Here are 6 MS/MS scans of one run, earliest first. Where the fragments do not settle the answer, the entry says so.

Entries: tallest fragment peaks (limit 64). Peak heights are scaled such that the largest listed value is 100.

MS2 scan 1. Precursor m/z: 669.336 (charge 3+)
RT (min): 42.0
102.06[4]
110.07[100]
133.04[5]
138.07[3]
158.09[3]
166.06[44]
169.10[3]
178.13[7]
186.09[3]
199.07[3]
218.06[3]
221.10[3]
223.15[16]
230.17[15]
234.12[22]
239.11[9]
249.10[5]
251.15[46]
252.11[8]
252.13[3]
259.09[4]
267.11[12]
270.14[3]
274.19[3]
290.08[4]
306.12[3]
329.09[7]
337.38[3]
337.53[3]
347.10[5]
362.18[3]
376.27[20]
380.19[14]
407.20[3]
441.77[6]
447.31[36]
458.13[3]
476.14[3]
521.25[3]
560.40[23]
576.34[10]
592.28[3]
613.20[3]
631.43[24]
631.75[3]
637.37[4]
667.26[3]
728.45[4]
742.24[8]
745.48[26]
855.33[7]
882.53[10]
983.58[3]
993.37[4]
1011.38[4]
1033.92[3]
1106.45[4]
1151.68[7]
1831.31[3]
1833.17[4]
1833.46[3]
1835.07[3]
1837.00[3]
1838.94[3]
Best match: IHEGC[+57.0215]EEPATHNALAK[+229.1629], probability 99%
Bond coverage: 10 of 15 | Observed mass: 2004.986 Da
Fragment annotation: 102.06: imm E; 110.07: imm H; 133.04: imm C(cam); 158.09: internal NA-28; 169.10: internal PA; 186.09: internal NA; 218.06: internal GC[+57.0215]; 221.10: internal TH-18; 223.15: a2; 230.17: intact tag; 239.11: internal TH; 249.10: internal HE-18; 251.15: b2; 252.11: internal HN; 252.13: internal PAT-18; 259.09: internal EE; 267.11: internal HE; 270.14: internal PAT; 290.08: internal C[+57.0215]E; 329.09: internal EGC[+57.0215]-18; 347.10: internal EGC[+57.0215]; 362.18: b3-18; 376.27: y1; 380.19: b3; 407.20: internal PATH; 441.77: y6(2+); 447.31: y2; 476.14: internal EGC[+57.0215]E; 521.25: internal PATHN; 560.40: y3; 576.34: y9(2+); 592.28: internal PATHNA; 631.43: y4; 728.45: y5-17; 745.48: y5; 855.33: b7; 882.53: y6; 983.58: y7; 1106.45: b10-18; 1151.68: y9

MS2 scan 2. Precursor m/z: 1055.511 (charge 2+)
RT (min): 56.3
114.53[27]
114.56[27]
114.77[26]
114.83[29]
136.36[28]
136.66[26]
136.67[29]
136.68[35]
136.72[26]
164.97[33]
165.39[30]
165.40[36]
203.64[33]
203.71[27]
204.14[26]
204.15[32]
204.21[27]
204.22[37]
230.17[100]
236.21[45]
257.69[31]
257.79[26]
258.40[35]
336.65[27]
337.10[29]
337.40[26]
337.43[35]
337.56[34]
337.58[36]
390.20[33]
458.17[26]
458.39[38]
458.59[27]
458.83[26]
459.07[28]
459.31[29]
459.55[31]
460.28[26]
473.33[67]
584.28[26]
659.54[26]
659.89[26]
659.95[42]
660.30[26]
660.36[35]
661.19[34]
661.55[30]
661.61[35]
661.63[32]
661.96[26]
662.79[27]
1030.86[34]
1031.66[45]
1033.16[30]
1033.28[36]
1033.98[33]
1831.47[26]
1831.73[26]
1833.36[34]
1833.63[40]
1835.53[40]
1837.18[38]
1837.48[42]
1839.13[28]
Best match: [+229.1629]-C[+57.0215]HTIMNC[+57.0215]TQTC[+57.0215]PK[+229.1629] at M+1, probability 25%
Observed mass: 2109.007 Da (M+1 peak)
Fragment annotation: 230.17: intact tag; 390.20: b1; 473.33: y2

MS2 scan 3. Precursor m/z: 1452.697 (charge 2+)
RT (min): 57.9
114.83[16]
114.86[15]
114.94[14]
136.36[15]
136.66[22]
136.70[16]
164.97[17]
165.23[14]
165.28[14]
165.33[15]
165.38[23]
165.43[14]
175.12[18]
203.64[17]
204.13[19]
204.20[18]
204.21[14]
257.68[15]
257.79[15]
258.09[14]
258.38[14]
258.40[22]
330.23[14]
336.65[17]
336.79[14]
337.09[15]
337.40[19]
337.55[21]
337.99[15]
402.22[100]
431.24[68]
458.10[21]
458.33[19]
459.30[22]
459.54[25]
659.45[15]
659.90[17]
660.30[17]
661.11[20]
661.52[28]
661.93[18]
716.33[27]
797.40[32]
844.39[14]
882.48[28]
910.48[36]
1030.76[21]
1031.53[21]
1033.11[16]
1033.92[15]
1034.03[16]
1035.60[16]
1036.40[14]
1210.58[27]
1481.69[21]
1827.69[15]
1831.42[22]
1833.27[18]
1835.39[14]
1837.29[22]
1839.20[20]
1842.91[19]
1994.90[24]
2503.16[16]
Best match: [+229.1629]-GDP[+15.9949]GPAGLP[+15.9949]GSQGAP[+15.9949]GTP[+15.9949]GPVGAP[+15.9949]GDAGQR, probability 35%
Observed mass: 2903.379 Da
Fragment annotation: 175.12: y1; 402.22: b2; 431.24: y4; 716.33: y7; 797.40: b7; 844.39: y9; 882.48: a8; 910.48: b8; 1210.58: y13; 1481.69: y16; 1994.90: y22; 2503.16: y28

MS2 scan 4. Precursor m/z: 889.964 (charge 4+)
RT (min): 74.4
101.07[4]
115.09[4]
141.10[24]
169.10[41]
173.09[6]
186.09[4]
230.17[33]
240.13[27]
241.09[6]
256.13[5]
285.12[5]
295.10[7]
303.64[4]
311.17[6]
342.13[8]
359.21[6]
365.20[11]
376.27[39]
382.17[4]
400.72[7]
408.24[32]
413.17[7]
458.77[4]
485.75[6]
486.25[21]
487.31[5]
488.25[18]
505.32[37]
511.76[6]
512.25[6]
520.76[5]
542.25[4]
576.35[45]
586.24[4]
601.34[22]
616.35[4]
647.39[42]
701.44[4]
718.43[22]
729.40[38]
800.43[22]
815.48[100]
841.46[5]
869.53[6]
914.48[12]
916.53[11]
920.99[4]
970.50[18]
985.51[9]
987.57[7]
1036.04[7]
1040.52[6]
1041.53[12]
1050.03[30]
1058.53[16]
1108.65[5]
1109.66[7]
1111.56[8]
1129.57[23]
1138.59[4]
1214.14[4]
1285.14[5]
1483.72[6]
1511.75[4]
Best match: [+229.1629]-EELQANGSAPAADK[+229.1629]EEPASGSAATPAAAEK[+229.1629] at M+1, probability 99%
Bond coverage: 20 of 29 | Observed mass: 3555.827 Da (M+1 peak)
Fragment annotation: 101.07: imm Q; 141.10: internal AP-28; 169.10: internal AP; 173.09: internal AT; 186.09: internal AN; 230.17: intact tag; 240.13: internal APA; 256.13: internal SAP; 311.17: internal APAA; 359.21: b1; 376.27: y1; 408.24: y6(2+); 458.77: y7(2+); 487.31: y2-18; 488.25: b2; 505.32: y2; 576.35: y3; 601.34: b3; 616.35: internal K[+229.1629]EE; 647.39: y4; 718.43: y5; 729.40: b4; 800.43: b5; 815.48: y6; 841.46: internal PAADK[+229.1629]E; 914.48: b6; 916.53: y7; 920.99: b14(2+); 985.51: b15(2+); 987.57: y8; 1040.52: b8-18; 1041.53: b8-18 13C; 1050.03: b16(2+); 1058.53: b8; 1111.56: b9-18; 1129.57: b9; 1214.14: y21(2+); 1285.14: b22(2+); 1483.72: b13

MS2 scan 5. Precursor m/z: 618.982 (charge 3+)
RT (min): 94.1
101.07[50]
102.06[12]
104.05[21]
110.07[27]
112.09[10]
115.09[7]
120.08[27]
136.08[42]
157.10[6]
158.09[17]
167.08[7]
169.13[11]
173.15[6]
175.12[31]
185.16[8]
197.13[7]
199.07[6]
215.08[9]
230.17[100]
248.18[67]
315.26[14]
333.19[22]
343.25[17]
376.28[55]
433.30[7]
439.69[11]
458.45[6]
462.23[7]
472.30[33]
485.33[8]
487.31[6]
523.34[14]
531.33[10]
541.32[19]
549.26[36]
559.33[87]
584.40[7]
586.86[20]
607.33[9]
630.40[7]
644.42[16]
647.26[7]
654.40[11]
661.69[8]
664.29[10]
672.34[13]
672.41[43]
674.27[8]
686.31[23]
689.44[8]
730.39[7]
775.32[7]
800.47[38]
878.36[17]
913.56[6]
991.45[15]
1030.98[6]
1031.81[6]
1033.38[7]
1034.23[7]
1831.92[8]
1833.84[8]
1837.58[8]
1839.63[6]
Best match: [+229.1629]-IESIQLM[+15.9949]MDSETGR, probability 50% / [+229.1629]-IESIQLMM[+15.9949]DSETGR, probability 35%
The fragments leave the site open.
Observed mass: 1853.924 Da
Fragment annotation, assuming the first: 101.07: imm Q; 102.06: imm E; 104.05: imm M; 112.09: imm R-17; 158.09: y1-17; 175.12: y1; 230.17: intact tag; 315.26: a1; 333.19: y3; 343.25: b1; 462.23: y4; 472.30: b2; 531.33: a3; 541.32: b3-18; 549.26: y5; 559.33: b3; 644.42: a4; 647.26: y6-17; 654.40: b4-18; 664.29: y6; 672.41: b4; 800.47: b5; 878.36: y8-64; 913.56: b6; 991.45: y9-64

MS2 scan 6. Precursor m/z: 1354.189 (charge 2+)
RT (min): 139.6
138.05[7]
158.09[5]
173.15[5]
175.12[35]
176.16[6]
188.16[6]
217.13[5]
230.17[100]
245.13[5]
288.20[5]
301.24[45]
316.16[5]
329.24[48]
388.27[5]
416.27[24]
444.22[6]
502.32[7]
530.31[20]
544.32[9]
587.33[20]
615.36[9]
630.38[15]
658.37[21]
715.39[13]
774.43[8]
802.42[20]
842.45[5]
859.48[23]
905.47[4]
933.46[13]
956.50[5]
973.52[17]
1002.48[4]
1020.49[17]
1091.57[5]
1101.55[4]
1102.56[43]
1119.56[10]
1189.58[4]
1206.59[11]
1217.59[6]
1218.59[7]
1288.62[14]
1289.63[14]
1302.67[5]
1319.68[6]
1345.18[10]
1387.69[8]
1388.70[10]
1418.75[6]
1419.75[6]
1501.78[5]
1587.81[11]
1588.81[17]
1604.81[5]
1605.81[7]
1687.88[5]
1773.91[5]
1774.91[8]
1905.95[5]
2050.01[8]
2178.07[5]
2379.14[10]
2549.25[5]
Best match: [+229.1629]-VSNGAGSMSVSLVADENPFAQGALR at M+1, probability 99%
Bond coverage: 21 of 24 | Observed mass: 2706.363 Da (M+1 peak)
Fragment annotation: 158.09: y1-17; 175.12: y1; 217.13: internal PF-28; 230.17: intact tag; 245.13: internal PF; 288.20: y2; 301.24: a1; 316.16: internal PFA; 329.24: b1; 388.27: a2; 416.27: b2; 444.22: internal PFAQ; 502.32: a3; 530.31: b3; 544.32: y5; 587.33: b4; 615.36: y6; 630.38: a5; 658.37: b5; 715.39: b6; 774.43: a7; 802.42: b7; 842.45: y8-17; 859.48: y8; 905.47: a8; 933.46: b8; 956.50: y9-17; 973.52: y9; 1002.48: b9-18; 1020.49: b9; 1091.57: a10; 1101.55: b10-18; 1102.56: y10; 1119.56: b10; 1189.58: y24(2+); 1206.59: b11; 1217.59: y11; 1218.59: y11 13C; 1288.62: y12; 1289.63: y12 13C; 1319.68: b12; 1345.18: prec-17(2+); 1387.69: y13; 1388.70: y13 13C; 1418.75: b13; 1419.75: b13 13C; 1587.81: y15; 1588.81: y15 13C; 1604.81: b15; 1605.81: b15 13C; 1773.91: y17; 1774.91: y17 13C

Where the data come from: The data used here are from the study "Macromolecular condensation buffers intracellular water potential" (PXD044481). Taxon: Mus musculus. The sample: material: primary lung fibroblasts; tmt channels: control, hypoosmotic, hyperosmotic, low temperature, high temperature (duplicates) mixed in one run. Digestion protease: trypsin. The measurements used Q Exactive as the mass spectrometer and HCD for fragmentation.